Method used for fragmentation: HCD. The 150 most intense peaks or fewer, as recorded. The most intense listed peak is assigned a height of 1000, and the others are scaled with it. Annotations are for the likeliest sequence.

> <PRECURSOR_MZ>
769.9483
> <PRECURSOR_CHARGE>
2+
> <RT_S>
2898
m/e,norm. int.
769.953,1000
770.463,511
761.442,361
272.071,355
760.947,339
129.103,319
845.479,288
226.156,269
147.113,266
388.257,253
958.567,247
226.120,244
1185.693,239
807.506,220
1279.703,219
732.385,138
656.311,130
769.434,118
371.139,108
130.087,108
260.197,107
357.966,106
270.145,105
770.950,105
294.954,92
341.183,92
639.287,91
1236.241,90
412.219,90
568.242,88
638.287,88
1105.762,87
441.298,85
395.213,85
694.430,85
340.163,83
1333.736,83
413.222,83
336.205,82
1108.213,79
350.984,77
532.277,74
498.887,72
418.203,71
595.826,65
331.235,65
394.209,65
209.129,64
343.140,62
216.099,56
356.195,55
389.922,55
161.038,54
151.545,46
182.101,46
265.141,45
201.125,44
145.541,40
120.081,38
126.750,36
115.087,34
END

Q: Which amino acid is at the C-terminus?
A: Lysine, symbol K.

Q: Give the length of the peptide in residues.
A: It has 14 residues.

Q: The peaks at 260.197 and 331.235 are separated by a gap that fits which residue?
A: The spacing comes out at 71.038. That corresponds to alanine (A), residue mass 71.037.

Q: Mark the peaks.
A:
147.113 y1
260.197 y2
331.235 y3
388.257 y4
732.385 y7
845.479 y8
958.567 y9
1185.693 y11
226.156 b2
694.430 b6
807.506 b7
1279.703 b12
129.103 y1-18
130.087 y1-17
209.129 b2-17
336.205 b3-18
595.826 b11-18(2+)
760.947 precursor-18(2+)
761.442 precursor-17(2+)
769.953 precursor(2+)
216.099 NT internal
226.120 PQ internal
340.163 PQN internal
356.195 QNL internal

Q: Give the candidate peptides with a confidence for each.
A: KPQNLLINTEGAIK [99%]

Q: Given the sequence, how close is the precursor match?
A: Using the theoretical m/z of 769.9487, one obtains an error of -0.5 ppm.